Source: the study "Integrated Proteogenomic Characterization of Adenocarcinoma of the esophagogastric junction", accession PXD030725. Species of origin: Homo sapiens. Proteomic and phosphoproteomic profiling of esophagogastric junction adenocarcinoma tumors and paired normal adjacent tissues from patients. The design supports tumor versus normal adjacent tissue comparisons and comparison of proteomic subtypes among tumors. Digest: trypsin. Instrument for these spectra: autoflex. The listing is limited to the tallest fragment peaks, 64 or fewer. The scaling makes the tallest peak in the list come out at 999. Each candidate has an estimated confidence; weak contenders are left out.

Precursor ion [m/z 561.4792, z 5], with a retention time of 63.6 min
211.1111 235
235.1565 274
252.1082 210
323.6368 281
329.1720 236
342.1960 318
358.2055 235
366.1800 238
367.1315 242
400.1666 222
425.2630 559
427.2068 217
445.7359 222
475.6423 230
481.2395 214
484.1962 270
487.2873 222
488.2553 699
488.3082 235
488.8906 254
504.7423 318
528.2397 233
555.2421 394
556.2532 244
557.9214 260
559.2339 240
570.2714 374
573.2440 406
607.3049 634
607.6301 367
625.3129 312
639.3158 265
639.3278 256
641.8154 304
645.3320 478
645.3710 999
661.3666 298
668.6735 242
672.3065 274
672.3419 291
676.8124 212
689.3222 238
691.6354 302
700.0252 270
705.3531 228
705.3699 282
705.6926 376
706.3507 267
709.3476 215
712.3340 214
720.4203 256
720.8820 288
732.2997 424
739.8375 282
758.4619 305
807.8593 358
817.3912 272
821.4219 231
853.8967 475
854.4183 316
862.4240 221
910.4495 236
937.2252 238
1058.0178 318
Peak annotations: 425.26 y3 +HLR | 862.42 y7 | 488.26 y8++ +L | 853.90 y14++ | 910.45 y15++ +I | 607.30 y15+++ | 668.67 y17+++ +AL | 573.24 b6 | 672.31 b7 +V | 1058.02 y18-NH3++ | 484.20 b5-H2O | 555.24 b6-H2O | 367.13 int NHD
Candidate peptides: {"GSVEEAVQALIDLHNHDLGENHHLR": "90%"}
Modifications: none
Molecular formula: C119H187N39O40
Error: -7.2 ppm
Bond coverage: 8 of 24
Organism: Homo sapiens
Order not shown by the fragments: G1-A6, A9-L10, D12-D17, G19-H22, H23-R25